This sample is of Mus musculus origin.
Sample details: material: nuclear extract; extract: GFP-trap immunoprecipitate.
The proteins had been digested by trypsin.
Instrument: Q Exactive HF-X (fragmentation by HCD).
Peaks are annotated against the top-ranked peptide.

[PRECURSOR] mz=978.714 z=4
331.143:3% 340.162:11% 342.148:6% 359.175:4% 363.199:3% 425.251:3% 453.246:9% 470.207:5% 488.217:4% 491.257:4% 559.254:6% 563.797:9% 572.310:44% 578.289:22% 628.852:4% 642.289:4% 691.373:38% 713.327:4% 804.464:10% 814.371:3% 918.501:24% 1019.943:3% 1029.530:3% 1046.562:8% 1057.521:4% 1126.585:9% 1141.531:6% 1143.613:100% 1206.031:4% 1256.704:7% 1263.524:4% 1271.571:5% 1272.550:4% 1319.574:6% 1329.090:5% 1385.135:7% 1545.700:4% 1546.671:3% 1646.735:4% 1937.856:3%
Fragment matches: {"y10": 1143.613, "y10 2+": 572.310, "y6": 691.373, "y8": 918.501, "y5": 578.289, "internal PQN": 340.162, "y7": 804.464, "y10-NH3 2+": 563.797, "y10-NH3": 1126.585, "internal LPQN": 453.246, "y9": 1046.562, "y11": 1256.704, "b5": 559.254, "b3-H2O": 342.148, "b26-H2O 2+": 1319.574, "b4-H2O": 470.207, "b30-H2O 2+": 1545.700, "b7-H2O": 713.327, "b4": 488.217, "y11 2+": 628.852, "b25-NH3 2+": 1263.524, "b6-H2O": 642.289, "internal VMQ": 359.175, "y4": 491.257, "internal MQA": 331.143, "y9-NH3": 1029.530, "y3": 363.199, "b8-H2O": 814.371}
Rank 1: EVMQATATSGFTSGMEDKHSSDASSLLPQNILSQTSR
Confidence in the match: 90%
Modified residues: none | Formula: C161H263N47O62S2 | Monoisotopic mass: 3910.8313 Da | Share of listed intensity explained: 87% | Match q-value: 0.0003 | From protein: WW domain-containing adapter protein with coiled-coil (Wac, Q924H7) | Residues: 190-226 | Residues whose order the peaks leave open: E1-Q4, T6-L26, T35-R37